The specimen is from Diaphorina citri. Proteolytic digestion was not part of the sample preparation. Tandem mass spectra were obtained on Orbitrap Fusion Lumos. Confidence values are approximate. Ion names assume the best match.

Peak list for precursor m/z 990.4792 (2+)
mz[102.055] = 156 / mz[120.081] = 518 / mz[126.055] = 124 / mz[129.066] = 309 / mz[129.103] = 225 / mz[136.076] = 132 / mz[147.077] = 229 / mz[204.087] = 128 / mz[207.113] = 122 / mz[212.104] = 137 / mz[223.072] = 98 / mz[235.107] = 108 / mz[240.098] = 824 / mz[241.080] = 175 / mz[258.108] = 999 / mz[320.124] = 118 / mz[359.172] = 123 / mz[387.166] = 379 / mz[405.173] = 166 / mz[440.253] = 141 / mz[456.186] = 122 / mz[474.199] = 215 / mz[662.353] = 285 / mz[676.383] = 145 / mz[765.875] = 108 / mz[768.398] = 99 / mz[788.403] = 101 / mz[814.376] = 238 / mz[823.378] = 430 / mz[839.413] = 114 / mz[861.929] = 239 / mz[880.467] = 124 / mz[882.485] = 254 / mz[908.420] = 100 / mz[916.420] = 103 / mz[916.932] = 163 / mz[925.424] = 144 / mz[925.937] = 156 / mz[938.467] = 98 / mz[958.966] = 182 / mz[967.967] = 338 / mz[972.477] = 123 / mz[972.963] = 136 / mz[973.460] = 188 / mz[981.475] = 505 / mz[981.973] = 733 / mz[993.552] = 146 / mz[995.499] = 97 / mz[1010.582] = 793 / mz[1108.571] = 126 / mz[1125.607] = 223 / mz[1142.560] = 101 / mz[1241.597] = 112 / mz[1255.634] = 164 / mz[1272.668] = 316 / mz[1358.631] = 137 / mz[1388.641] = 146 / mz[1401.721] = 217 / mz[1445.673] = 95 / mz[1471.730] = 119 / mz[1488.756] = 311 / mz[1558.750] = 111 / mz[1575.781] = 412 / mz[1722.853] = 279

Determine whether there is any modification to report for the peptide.
Yes. Mods: amidation on the C-terminus.

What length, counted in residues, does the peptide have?
Residue count: 16.

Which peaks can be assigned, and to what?
a1 = 102.06, imm. F = 120.08, imm. Y = 136.08, FS-CO internal = 207.11, FS internal = 235.11, b2-H2O = 240.10, b2-NH3 = 241.08, b2 = 258.11, DFG internal = 320.12, b3-H2O = 387.17, b3 = 405.17, b4-H2O = 474.20, b12++ = 765.88, y13++ = 788.40, b13-H2O++ = 814.38, b13++ = 823.38, y14++ = 861.93, y7 = 882.49, b15-H2O++ = 916.42, b15++ = 925.42, prec-H2O++ = 981.48, prec-NH3++ = 981.97, y8-NH3 = 993.55, y8 = 1010.58, y9-NH3 = 1108.57, y9 = 1125.61, y10 = 1272.67, y11 = 1401.72, y12-NH3 = 1471.73, y12 = 1488.76, y13-NH3 = 1558.75, y13 = 1575.78, y14 = 1722.85

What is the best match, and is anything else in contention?
#1 EQFSSEFDKRLYDFGI-(-0.98) (secure, 99%)

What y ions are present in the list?
y7, y8, y9, y10, y11, y12, y13 and y14.